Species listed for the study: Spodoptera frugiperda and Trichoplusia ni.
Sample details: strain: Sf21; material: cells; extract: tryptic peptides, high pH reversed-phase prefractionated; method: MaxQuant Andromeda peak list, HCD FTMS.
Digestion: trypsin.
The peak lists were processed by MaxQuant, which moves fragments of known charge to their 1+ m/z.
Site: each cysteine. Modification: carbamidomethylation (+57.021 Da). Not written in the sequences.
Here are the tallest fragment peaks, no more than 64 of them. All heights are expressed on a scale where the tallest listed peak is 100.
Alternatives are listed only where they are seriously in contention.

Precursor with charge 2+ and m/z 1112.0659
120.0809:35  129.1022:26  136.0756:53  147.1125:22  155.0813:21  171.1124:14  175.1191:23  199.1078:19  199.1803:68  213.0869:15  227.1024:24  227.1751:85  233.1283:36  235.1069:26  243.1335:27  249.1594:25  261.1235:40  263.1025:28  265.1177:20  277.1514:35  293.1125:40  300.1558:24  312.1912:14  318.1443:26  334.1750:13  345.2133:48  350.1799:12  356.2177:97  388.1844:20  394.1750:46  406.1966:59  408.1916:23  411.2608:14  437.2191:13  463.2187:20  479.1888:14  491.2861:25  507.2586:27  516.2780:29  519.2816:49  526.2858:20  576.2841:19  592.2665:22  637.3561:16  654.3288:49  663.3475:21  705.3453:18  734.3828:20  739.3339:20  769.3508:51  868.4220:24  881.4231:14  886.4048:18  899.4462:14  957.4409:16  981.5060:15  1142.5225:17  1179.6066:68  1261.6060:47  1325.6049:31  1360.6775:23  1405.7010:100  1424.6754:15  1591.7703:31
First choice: IIEYIGEPEPTLVDFICSK
Certainty: high
Modifications: only the fixed ones
Elemental formula: C102H159N21O32S
Neutral mass: 2222.117 Da
Stretches of unproven order: G6-E7, P8-E9, P10-T11, C17-S18
Assigned peaks: F immonium at 120.0809 | y1-H2O at 129.1022 | Y immonium at 136.0756 | y1 at 147.1125 | IG internal at 171.1124 | PT internal at 199.1078 | a2 at 199.1803 | EP internal at 227.1024 | b2 at 227.1751 | DF-CO internal at 235.1069 | IE internal at 243.1335 | DF internal at 263.1025 | EY-CO internal at 265.1177 | EY internal at 293.1125 | IGE internal at 300.1558 | PTL internal at 312.1912 | YIG internal at 334.1750 | b3 at 356.2177 | IEY-H2O internal at 388.1844 | y3 at 394.1750 | IEY internal at 406.1966 | PTLV internal at 411.2608 | EYIG internal at 463.2187 | a4 at 491.2861 | y4 at 507.2586 | b4 at 519.2816 | PTLVD internal at 526.2858 | PEPTLV internal at 637.3561 | y5 at 654.3288 | y6 at 769.3508 | y7 at 868.4220 | y8 at 981.5060 | y10 at 1179.6066 | y12 at 1405.7010 | y14 at 1591.7703